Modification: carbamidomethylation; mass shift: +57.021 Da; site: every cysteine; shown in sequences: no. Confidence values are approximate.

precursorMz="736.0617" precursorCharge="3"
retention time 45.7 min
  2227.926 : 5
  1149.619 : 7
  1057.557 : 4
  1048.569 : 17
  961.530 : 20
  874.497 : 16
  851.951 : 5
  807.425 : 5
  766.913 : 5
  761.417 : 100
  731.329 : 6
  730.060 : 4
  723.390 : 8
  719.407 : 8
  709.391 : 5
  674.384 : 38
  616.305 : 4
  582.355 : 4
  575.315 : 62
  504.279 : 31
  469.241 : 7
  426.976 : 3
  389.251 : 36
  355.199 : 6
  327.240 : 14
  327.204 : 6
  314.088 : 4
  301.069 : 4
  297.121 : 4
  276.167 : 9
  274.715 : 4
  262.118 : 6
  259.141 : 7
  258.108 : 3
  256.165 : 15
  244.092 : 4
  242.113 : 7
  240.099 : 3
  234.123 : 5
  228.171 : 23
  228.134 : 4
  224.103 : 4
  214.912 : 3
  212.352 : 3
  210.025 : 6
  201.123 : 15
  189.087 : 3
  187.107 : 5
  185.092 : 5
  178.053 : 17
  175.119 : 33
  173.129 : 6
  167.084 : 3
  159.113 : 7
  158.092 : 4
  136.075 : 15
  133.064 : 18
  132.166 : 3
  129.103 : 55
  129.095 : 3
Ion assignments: 175.119 [y1]; 276.167 [y2]; 389.251 [y3]; 504.279 [y4]; 575.315 [y5]; 674.384 [y6]; 761.417 [y7]; 874.497 [y8]; 961.530 [y9]; 1048.569 [y10]; 1149.619 [y11]; 228.171 [b2]; 327.240 [b3]; 256.165 [b5 2+]; 1057.557 [b10]; 723.390 [b14 2+]; 766.913 [b15 2+]; 851.951 [b17 2+]; 158.092 [y1-NH3]; 259.141 [y2-NH3]; 807.425 [b16-H2O 2+]; 730.060 [p-H2O 3+]; 159.113 [internal SV-CO]; 173.129 [internal SL-CO]; 185.092 [internal PS]; 187.107 [internal SV]; 189.087 [internal TS]; 201.123 [internal SL]; 224.103 [internal PSG-H2O]; 228.134 [internal IN]; 234.123 [internal NF-CO]; 242.113 [internal PSG]; 262.118 [internal NF]; 355.199 [internal PSGI]; 469.241 [internal PSGIN]
Possible identities:
1. VKVPSGINFDTSSLSVADLTR (confidence 98%)
Modified residues: none | Formula: C96H160N26O33 | Error: -0.4 ppm | Bond coverage: 14 of 20 | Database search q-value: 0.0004 | Source protein: Nuclear pore complex protein DDB_G0274915 (DDB_G0274915, Q555D2) | Species: Dictyostelium discoideum | Observed mass: 2205.163 Da

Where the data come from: Sample origin: Dictyostelium discoideum. Conditions of this sample: strain: AX3; genotype: wild type; treatment: immunoprecipitation with anti-O-Ser-fucose antibody; extract: anti-FOS immunoprecipitate. The digestion used trypsin. The fragmentation method was HCD, and the measurements were made on Q Exactive Plus.